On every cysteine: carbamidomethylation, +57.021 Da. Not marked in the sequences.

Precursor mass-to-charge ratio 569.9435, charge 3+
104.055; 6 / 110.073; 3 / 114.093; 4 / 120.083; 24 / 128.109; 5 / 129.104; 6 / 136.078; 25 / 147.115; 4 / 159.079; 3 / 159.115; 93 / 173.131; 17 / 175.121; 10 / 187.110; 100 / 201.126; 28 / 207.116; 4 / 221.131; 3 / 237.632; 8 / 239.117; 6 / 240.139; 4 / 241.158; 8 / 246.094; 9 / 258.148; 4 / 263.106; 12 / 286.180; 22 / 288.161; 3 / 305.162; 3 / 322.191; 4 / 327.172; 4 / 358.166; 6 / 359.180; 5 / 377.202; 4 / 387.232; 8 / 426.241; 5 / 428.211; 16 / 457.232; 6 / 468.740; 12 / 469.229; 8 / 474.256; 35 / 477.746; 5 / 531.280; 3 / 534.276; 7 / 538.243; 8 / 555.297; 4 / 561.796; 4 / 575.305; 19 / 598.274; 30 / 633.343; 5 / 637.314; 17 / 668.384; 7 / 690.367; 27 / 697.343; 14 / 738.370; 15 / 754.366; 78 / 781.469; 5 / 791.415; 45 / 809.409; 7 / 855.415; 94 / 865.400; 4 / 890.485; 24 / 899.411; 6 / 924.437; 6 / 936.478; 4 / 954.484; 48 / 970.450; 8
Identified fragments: {"175.121": "y1", "377.202": "y3", "474.256": "y4", "237.632": "y4(2+)", "575.305": "y5", "738.370": "y6", "809.409": "y7", "924.437": "y8", "239.117": "b2", "538.243": "b5", "637.314": "b6", "899.411": "b8", "970.450": "b9", "457.232": "y4-NH3", "104.055": "Imm-M", "110.073": "Imm-H", "120.083": "Imm-F", "136.078": "Imm-Y"}
Hits:
* THNQGVFDAYTPAMR	0.99
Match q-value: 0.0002
Residues the ladder does not order: T1-H2, N3-G5, A13-M14
Looks chimeric with: SVVTGVEM[+15.9949]FR [z=2] - b2 187.110, b3 286.180, y2 322.191, b4 387.232, y3 469.229, y4 598.274, y5 697.343, y6 754.366, y7 855.415, y8 954.484

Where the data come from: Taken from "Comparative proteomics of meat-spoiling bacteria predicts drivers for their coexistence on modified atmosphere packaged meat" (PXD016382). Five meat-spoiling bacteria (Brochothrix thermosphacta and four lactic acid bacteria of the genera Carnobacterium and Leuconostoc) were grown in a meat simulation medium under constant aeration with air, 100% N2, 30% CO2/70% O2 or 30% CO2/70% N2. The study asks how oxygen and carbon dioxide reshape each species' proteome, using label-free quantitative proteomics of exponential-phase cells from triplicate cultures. Recorded for this sample: material: bacterial cells; medium: meat simulation medium; time: exponential growth phase. The digestion used trypsin. The fragmentation method was HCD, and the measurements were made on Q Exactive HF-X.